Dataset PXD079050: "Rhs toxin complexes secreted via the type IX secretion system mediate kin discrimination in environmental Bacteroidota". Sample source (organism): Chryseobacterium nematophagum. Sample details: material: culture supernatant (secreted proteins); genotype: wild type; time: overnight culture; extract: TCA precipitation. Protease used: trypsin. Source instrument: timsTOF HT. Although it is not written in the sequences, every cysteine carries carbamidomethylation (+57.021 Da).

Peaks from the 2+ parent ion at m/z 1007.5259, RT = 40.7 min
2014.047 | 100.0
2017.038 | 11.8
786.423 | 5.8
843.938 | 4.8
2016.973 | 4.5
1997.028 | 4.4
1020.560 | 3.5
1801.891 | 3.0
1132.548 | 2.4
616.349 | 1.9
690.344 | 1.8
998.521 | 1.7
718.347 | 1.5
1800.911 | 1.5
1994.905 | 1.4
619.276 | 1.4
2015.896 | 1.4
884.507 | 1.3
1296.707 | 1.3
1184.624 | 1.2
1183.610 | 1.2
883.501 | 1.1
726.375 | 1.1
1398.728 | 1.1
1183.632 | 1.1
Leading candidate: VIDN(+0.98)GFAIYHGPINQNLK (good, 90%)
PTMs: deamidation on N4 | Calculated mass: 2013.0320 Da | Bonds covered: 8 of 17 | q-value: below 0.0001 | Source protein: 1-phosphatidylinositol phosphodiesterase (D1632_04085, A0A3M7LGE2) | Measured neutral mass: 2013.037 Da
Fragment annotation:
2014.047 | 100.0 <p>
2017.038 | 11.8 <?>
786.423 | 5.8 <y14++>
843.938 | 4.8 <y15++>
2016.973 | 4.5 <?>
1997.028 | 4.4 <?>
1020.560 | 3.5 <y9>
1801.891 | 3.0 <y16>
1132.548 | 2.4 <?>
616.349 | 1.9 <y5>
690.344 | 1.8 <?>
998.521 | 1.7 <p-H2O++>
718.347 | 1.5 <b7>
1800.911 | 1.5 <?>
1994.905 | 1.4 <?>
619.276 | 1.4 <?>
2015.896 | 1.4 <?>
884.507 | 1.3 <?>
1296.707 | 1.3 <y11>
1184.624 | 1.2 <?>
1183.610 | 1.2 <?>
883.501 | 1.1 <y8>
726.375 | 1.1 <?>
1398.728 | 1.1 <b13>
1183.632 | 1.1 <y10>